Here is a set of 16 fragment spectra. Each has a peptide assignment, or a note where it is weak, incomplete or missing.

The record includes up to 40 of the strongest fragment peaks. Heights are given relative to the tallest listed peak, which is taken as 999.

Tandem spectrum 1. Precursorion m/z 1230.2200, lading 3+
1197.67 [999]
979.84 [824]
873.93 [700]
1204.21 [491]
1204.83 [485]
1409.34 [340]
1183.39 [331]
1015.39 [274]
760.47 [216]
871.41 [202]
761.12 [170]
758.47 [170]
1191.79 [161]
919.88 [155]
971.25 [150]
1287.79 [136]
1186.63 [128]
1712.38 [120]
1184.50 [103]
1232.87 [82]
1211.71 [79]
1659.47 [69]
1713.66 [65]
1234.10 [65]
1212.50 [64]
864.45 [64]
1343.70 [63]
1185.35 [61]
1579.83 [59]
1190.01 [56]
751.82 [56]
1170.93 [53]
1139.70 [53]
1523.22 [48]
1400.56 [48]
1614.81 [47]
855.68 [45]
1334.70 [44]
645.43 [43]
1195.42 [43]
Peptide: unidentified

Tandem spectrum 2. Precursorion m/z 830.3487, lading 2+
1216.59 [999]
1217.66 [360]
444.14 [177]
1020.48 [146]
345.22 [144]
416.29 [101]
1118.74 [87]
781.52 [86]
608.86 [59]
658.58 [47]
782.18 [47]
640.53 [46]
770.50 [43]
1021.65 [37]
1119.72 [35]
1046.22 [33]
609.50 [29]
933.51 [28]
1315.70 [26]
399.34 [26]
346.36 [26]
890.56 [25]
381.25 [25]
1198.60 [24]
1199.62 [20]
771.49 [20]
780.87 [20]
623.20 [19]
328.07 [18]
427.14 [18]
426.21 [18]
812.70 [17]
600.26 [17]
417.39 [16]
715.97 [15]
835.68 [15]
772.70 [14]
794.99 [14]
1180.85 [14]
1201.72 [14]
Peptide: DNDVPVSYS(ph)GSGGPTK
Confidence: 50%
Alternative assignments: DNDVPVSYSGS(ph)GGPTK, 35%; DNDVPVSYSGSGGPT(ph)K, 15%
Source protein: Uncharacterized TPR repeat-containing protein At1g05150 (At1g05150, O23052)
Fragment assignments (first sequence):
1216.59 [999] (y12)
1217.66 [360] (y12 13C)
444.14 [177] (b4)
1020.48 [146] (y10)
345.22 [144] (b3 or y3)
416.29 [101] (a4)
1118.74 [87] (y12-98)
781.52 [86] (precursor-98(2+))
608.86 [59] (y12(2+))
658.58 [47] (y13(2+))
782.18 [47] (?)
640.53 [46] (b6)
770.50 [43] (y8)
1021.65 [37] (?)
1119.72 [35] (?)
1046.22 [33] (?)
609.50 [29] (?)
933.51 [28] (y9)
1315.70 [26] (?)
399.34 [26] (?)
346.36 [26] (?)
890.56 [25] (b8)
381.25 [25] (?)
1198.60 [24] (y12-18)
1199.62 [20] (?)
771.49 [20] (y8 13C)
780.87 [20] (?)
623.20 [19] (?)
328.07 [18] (?)
427.14 [18] (?)
426.21 [18] (?)
812.70 [17] (?)
600.26 [17] (?)
417.39 [16] (?)
715.97 [15] (?)
835.68 [15] (?)
772.70 [14] (?)
794.99 [14] (?)
1180.85 [14] (?)
1201.72 [14] (?)

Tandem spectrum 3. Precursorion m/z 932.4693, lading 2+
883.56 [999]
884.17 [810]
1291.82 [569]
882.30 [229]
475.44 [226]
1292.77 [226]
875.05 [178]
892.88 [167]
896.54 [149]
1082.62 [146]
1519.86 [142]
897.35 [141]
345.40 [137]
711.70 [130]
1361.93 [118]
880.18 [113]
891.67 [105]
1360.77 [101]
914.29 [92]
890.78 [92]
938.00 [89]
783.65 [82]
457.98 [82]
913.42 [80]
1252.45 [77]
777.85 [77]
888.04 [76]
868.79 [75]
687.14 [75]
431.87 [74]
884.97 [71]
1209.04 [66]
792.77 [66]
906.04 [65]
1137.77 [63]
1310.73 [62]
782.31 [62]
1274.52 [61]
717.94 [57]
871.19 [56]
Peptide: KNYS(ph)PPSIDAVGPIPTK
Confidence: 90%
Alternative assignments: KNYSPPS(ph)IDAVGPIPTK, 5%
Modified residues: phosphorylation on S4
Molecular formula: C81H131N20O28P
Fragment assignments (first sequence):
883.56 [999] (precursor-98(2+))
884.17 [810] (?)
1291.82 [569] (y13)
882.30 [229] (?)
475.44 [226] (b4-98)
1292.77 [226] (y13 13C)
875.05 [178] (?)
892.88 [167] (?)
896.54 [149] (?)
1082.62 [146] (b9)
1519.86 [142] (b14)
897.35 [141] (?)
345.40 [137] (y3)
711.70 [130] (y7 or b14-98(2+))
1361.93 [118] (?)
880.18 [113] (?)
891.67 [105] (?)
1360.77 [101] (y14-98)
914.29 [92] (?)
890.78 [92] (?)
938.00 [89] (?)
783.65 [82] (?)
457.98 [82] (?)
913.42 [80] (?)
1252.45 [77] (b11)
777.85 [77] (?)
888.04 [76] (?)
868.79 [75] (y16(2+))
687.14 [75] (?)
431.87 [74] (?)
884.97 [71] (?)
1209.04 [66] (?)
792.77 [66] (?)
906.04 [65] (?)
1137.77 [63] (?)
1310.73 [62] (?)
782.31 [62] (?)
1274.52 [61] (?)
717.94 [57] (?)
871.19 [56] (?)

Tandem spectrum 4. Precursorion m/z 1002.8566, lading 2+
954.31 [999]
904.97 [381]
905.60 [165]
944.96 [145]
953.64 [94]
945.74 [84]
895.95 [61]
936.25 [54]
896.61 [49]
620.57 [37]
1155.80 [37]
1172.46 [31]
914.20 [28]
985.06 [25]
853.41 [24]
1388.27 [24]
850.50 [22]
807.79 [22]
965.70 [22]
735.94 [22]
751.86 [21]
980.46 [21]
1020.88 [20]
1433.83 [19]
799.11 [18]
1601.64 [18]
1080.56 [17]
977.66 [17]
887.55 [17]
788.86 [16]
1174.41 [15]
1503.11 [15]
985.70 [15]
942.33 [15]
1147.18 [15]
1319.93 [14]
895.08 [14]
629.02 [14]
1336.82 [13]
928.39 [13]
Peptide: unidentified

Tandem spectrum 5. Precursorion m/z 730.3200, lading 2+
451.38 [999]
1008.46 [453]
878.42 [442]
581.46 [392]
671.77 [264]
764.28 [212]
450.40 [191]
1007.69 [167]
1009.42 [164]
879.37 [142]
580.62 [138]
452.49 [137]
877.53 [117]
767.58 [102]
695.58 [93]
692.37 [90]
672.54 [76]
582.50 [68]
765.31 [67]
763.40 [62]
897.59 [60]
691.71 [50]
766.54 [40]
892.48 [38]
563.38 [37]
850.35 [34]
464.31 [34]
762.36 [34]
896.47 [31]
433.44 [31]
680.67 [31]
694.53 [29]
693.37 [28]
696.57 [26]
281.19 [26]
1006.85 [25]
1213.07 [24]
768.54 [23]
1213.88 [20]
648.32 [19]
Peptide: unknown

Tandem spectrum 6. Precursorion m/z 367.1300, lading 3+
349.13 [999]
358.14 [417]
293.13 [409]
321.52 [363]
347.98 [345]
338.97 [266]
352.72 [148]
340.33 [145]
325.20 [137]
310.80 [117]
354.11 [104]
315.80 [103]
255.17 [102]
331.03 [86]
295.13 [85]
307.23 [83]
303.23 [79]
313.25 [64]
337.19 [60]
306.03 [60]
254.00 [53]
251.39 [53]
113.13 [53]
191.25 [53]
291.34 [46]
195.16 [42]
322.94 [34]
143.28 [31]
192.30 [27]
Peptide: no reliable match

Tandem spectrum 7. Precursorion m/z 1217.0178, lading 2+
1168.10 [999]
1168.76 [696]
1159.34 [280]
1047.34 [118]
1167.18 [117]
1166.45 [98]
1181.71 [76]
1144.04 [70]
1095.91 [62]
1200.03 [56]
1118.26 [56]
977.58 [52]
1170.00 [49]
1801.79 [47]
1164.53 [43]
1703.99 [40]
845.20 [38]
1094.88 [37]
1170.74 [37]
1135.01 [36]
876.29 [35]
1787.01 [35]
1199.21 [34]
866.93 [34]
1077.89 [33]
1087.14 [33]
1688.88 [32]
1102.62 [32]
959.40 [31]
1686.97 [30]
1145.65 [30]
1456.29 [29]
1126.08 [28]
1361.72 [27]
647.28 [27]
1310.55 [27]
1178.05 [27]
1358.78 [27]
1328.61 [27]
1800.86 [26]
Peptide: IEKFQ(deam)S(ph)EEQQQTEDELQDK
Confidence: 98%
Modified residues: deamidation on Q5 and phosphorylation on S6
Molecular formula: C98H154N25O45P
Fragment assignments:
1168.10 [999] (precursor-98(2+))
1168.76 [696] (?)
1159.34 [280] (?)
1047.34 [118] (y17-98(2+))
1167.18 [117] (?)
1166.45 [98] (?)
1181.71 [76] (?)
1144.04 [70] (?)
1095.91 [62] (?)
1200.03 [56] (?)
1118.26 [56] (?)
977.58 [52] (y8)
1170.00 [49] (?)
1801.79 [47] (b14)
1164.53 [43] (?)
1703.99 [40] (b14-98)
845.20 [38] (?)
1094.88 [37] (?)
1170.74 [37] (?)
1135.01 [36] (?)
876.29 [35] (y7)
1787.01 [35] (?)
1199.21 [34] (?)
866.93 [34] (?)
1077.89 [33] (?)
1087.14 [33] (?)
1688.88 [32] (y14-98)
1102.62 [32] (b9-98)
959.40 [31] (y8-18)
1686.97 [30] (b13)
1145.65 [30] (?)
1456.29 [29] (?)
1126.08 [28] (?)
1361.72 [27] (y11)
647.28 [27] (b5)
1310.55 [27] (b10-18)
1178.05 [27] (?)
1358.78 [27] (b11-98)
1328.61 [27] (b10)
1800.86 [26] (?)

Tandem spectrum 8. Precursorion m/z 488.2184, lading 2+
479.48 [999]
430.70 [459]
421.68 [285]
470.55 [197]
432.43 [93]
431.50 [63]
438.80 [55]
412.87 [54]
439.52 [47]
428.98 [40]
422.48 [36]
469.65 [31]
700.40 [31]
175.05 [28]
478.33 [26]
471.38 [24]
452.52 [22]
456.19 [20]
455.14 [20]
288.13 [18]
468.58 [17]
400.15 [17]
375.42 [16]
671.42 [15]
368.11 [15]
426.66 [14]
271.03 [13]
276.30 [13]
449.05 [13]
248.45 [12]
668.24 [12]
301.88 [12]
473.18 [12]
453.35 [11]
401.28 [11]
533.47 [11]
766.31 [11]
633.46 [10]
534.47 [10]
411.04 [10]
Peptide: QFS(ph)TGSLR
Confidence: 60%
Alternative assignments: QFS(ph)TGSIR, 35%
Fragment assignments (first sequence):
479.48 [999] (precursor-18(2+))
430.70 [459] (?)
421.68 [285] (?)
470.55 [197] (?)
432.43 [93] (y4)
431.50 [63] (?)
438.80 [55] (?)
412.87 [54] (?)
439.52 [47] (?)
428.98 [40] (?)
422.48 [36] (?)
469.65 [31] (?)
700.40 [31] (y6)
175.05 [28] (y1)
478.33 [26] (?)
471.38 [24] (?)
452.52 [22] (?)
456.19 [20] (?)
455.14 [20] (?)
288.13 [18] (?)
468.58 [17] (?)
400.15 [17] (?)
375.42 [16] (?)
671.42 [15] (?)
368.11 [15] (?)
426.66 [14] (?)
271.03 [13] (?)
276.30 [13] (?)
449.05 [13] (?)
248.45 [12] (?)
668.24 [12] (?)
301.88 [12] (?)
473.18 [12] (?)
453.35 [11] (?)
401.28 [11] (?)
533.47 [11] (?)
766.31 [11] (?)
633.46 [10] (?)
534.47 [10] (?)
411.04 [10] (?)

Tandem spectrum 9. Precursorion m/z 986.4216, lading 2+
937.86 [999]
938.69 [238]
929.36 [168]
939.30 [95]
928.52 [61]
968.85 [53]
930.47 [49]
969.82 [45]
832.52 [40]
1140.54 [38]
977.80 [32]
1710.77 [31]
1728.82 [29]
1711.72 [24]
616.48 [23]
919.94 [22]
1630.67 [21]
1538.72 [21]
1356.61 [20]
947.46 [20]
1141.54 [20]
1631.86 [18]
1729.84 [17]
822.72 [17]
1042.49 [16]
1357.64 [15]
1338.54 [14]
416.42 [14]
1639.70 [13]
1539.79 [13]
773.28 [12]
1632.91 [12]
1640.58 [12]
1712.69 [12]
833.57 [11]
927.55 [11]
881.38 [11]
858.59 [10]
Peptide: (ac)-ASENNGSRS(ph)DSESITAPK
Confidence: 75%
Alternative assignments: (ac)-ASENNGS(ph)RSDSESITAPK, 20%
Source protein: GDP-mannose 4,6 dehydratase 2 (MUR1, P93031)
Fragment assignments (first sequence):
937.86 [999] (precursor-98(2+))
938.69 [238] (?)
929.36 [168] (?)
939.30 [95] (?)
928.52 [61] (?)
968.85 [53] (?)
930.47 [49] (?)
969.82 [45] (?)
832.52 [40] (y8)
1140.54 [38] (b10)
977.80 [32] (?)
1710.77 [31] (b16-18)
1728.82 [29] (b16)
1711.72 [24] (?)
616.48 [23] (y6)
919.94 [22] (?)
1630.67 [21] (b16-98)
1538.72 [21] (b14-18)
1356.61 [20] (b12)
947.46 [20] (y9)
1141.54 [20] (b10 13C)
1631.86 [18] (b16-98 13C)
1729.84 [17] (b16 13C)
822.72 [17] (?)
1042.49 [16] (b10-98)
1357.64 [15] (?)
1338.54 [14] (b12-18)
416.42 [14] (?)
1639.70 [13] (b15-18)
1539.79 [13] (?)
773.28 [12] (?)
1632.91 [12] (?)
1640.58 [12] (b15-18 13C)
1712.69 [12] (?)
833.57 [11] (y8 13C)
927.55 [11] (b9-98)
881.38 [11] (?)
858.59 [10] (?)

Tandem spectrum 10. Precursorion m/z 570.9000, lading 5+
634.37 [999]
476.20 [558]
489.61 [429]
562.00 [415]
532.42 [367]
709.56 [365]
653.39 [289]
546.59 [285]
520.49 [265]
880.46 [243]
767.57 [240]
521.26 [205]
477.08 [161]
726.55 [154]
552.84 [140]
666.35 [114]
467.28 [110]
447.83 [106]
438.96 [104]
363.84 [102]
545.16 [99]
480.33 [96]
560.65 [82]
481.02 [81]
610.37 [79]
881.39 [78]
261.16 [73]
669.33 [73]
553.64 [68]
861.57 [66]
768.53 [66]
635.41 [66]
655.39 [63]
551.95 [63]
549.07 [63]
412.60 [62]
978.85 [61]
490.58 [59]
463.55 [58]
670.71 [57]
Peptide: no peptide assigned

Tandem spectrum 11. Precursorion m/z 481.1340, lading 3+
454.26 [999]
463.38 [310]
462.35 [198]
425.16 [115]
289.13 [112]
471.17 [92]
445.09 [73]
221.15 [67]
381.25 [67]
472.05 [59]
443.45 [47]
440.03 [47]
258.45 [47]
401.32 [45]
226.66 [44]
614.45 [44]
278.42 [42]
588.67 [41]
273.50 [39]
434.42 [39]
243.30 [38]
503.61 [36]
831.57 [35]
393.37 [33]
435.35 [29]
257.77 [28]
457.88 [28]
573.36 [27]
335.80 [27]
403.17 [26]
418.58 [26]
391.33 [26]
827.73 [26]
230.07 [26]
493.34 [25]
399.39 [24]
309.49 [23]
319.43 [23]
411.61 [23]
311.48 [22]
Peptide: unidentified

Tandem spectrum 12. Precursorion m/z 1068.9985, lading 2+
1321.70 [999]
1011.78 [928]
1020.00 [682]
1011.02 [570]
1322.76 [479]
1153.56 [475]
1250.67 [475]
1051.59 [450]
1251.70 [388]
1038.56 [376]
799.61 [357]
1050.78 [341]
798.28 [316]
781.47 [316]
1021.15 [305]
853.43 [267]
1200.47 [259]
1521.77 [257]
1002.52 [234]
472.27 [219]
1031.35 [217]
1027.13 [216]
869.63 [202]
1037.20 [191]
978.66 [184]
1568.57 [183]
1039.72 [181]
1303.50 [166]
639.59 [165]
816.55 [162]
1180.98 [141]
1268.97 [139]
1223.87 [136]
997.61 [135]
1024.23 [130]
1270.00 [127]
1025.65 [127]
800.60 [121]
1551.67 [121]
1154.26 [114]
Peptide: NGTQNTTVAPDGLTQS(ph)PSLR
Confidence: 85%
Alternative assignments: NGTQNTTVAPDGLT(ph)QSPSLR, 5%
Modified residues: phosphorylation on S16
Molecular formula: C84H142N27O36P
Source protein: ABC transporter G family member 11 (ABCG11, Q8RXN0)
Fragment assignments (first sequence):
1321.70 [999] (y12)
1011.78 [928] (?)
1020.00 [682] (precursor-98(2+))
1011.02 [570] (?)
1322.76 [479] (?)
1153.56 [475] (y10)
1250.67 [475] (y11)
1051.59 [450] (?)
1251.70 [388] (y11 13C)
1038.56 [376] (y9)
799.61 [357] (?)
1050.78 [341] (?)
798.28 [316] (?)
781.47 [316] (?)
1021.15 [305] (?)
853.43 [267] (?)
1200.47 [259] (?)
1521.77 [257] (y14)
1002.52 [234] (?)
472.27 [219] (y4)
1031.35 [217] (?)
1027.13 [216] (?)
869.63 [202] (?)
1037.20 [191] (?)
978.66 [184] (?)
1568.57 [183] (?)
1039.72 [181] (y9 13C)
1303.50 [166] (?)
639.59 [165] (?)
816.55 [162] (b8)
1180.98 [141] (?)
1268.97 [139] (?)
1223.87 [136] (?)
997.61 [135] (?)
1024.23 [130] (?)
1270.00 [127] (?)
1025.65 [127] (?)
800.60 [121] (?)
1551.67 [121] (?)
1154.26 [114] (?)

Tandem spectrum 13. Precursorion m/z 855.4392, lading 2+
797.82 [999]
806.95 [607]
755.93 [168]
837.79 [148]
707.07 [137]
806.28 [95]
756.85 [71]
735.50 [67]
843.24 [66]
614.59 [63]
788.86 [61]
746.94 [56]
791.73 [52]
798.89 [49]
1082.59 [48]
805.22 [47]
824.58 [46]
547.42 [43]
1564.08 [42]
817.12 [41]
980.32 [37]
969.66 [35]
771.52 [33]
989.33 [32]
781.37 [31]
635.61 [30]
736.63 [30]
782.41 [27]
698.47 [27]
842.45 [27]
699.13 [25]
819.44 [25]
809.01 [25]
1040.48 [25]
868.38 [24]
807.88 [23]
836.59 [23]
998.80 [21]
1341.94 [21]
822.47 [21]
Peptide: VVVGGSELTSS(ph)PKEIK
Confidence: 95%
Modified residues: phosphorylation on S11
Molecular formula: C71H125N18O28P
Source protein: Protein REDUCED CHLOROPLAST COVERAGE 2 (REC2, F4JKH6)
Fragment assignments:
797.82 [999] (?)
806.95 [607] (precursor-98(2+))
755.93 [168] (?)
837.79 [148] (?)
707.07 [137] (y13(2+))
806.28 [95] (y15(2+))
756.85 [71] (?)
735.50 [67] (?)
843.24 [66] (?)
614.59 [63] (y5)
788.86 [61] (?)
746.94 [56] (?)
791.73 [52] (?)
798.89 [49] (?)
1082.59 [48] (y9)
805.22 [47] (?)
824.58 [46] (b9-18)
547.42 [43] (?)
1564.08 [42] (b15)
817.12 [41] (?)
980.32 [37] (?)
969.66 [35] (y8)
771.52 [33] (?)
989.33 [32] (?)
781.37 [31] (y6)
635.61 [30] (?)
736.63 [30] (?)
782.41 [27] (?)
698.47 [27] (?)
842.45 [27] (b9)
699.13 [25] (?)
819.44 [25] (?)
809.01 [25] (?)
1040.48 [25] (?)
868.38 [24] (?)
807.88 [23] (?)
836.59 [23] (?)
998.80 [21] (b11-98)
1341.94 [21] (?)
822.47 [21] (?)

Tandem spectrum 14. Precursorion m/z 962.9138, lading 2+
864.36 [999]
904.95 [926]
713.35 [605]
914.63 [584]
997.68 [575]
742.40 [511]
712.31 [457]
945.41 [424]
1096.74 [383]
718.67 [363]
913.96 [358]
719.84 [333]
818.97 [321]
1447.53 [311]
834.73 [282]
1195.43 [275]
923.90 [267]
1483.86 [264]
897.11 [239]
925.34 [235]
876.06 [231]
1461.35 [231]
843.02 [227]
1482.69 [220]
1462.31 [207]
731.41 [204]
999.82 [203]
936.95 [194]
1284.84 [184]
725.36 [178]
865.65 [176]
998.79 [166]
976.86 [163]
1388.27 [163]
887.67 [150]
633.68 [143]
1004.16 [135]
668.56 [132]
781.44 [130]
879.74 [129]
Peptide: no peptide assigned

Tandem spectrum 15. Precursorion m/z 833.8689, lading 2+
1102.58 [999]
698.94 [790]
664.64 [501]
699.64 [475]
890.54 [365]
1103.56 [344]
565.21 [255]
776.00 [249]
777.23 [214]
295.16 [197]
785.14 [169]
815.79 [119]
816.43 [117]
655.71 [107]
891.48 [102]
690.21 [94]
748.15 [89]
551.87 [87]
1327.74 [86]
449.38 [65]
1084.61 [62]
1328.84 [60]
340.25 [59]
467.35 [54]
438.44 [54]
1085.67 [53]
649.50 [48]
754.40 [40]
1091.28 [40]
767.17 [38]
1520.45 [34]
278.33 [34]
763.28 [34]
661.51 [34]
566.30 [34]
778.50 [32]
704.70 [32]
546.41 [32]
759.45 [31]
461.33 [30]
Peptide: ATS(ph)PQPDGPSSTGGSLK
Confidence: 90%
Modified residues: phosphorylation on S3
Molecular formula: C65H108N19O30P
Source protein: Dynamin-2B (DRP2B, Q9LQ55)
Fragment assignments:
1102.58 [999] (y12)
698.94 [790] (y15-98(2+))
664.64 [501] (y14(2+))
699.64 [475] (?)
890.54 [365] (y10)
1103.56 [344] (y12 13C)
565.21 [255] (b5)
776.00 [249] (?)
777.23 [214] (?)
295.16 [197] (?)
785.14 [169] (precursor-98(2+))
815.79 [119] (?)
816.43 [117] (y9-17 or b8-18)
655.71 [107] (?)
891.48 [102] (y10 13C)
690.21 [94] (?)
748.15 [89] (y15(2+))
551.87 [87] (y12(2+))
1327.74 [86] (y14)
449.38 [65] (?)
1084.61 [62] (y12-18)
1328.84 [60] (y14 13C)
340.25 [59] (b3)
467.35 [54] (b5-98)
438.44 [54] (?)
1085.67 [53] (y12-18 13C)
649.50 [48] (y7)
754.40 [40] (?)
1091.28 [40] (?)
767.17 [38] (?)
1520.45 [34] (?)
278.33 [34] (?)
763.28 [34] (?)
661.51 [34] (?)
566.30 [34] (b5 13C)
778.50 [32] (?)
704.70 [32] (?)
546.41 [32] (?)
759.45 [31] (b7-18)
461.33 [30] (y5)

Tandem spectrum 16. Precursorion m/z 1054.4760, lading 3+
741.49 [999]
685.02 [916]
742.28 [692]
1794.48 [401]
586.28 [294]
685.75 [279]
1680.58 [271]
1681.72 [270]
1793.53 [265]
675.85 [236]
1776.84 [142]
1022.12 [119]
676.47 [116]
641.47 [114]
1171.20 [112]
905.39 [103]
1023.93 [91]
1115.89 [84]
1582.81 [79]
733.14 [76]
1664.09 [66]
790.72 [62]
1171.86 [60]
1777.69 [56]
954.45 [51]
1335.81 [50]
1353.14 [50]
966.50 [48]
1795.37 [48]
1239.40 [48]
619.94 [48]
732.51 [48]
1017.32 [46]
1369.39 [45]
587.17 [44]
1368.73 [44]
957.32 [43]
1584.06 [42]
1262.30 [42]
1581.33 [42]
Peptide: none found

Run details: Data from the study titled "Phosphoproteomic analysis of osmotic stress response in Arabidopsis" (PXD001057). Source species: Arabidopsis thaliana. Run on LTQ Orbitrap. Fragment m/z values are accurate only to about 0.5.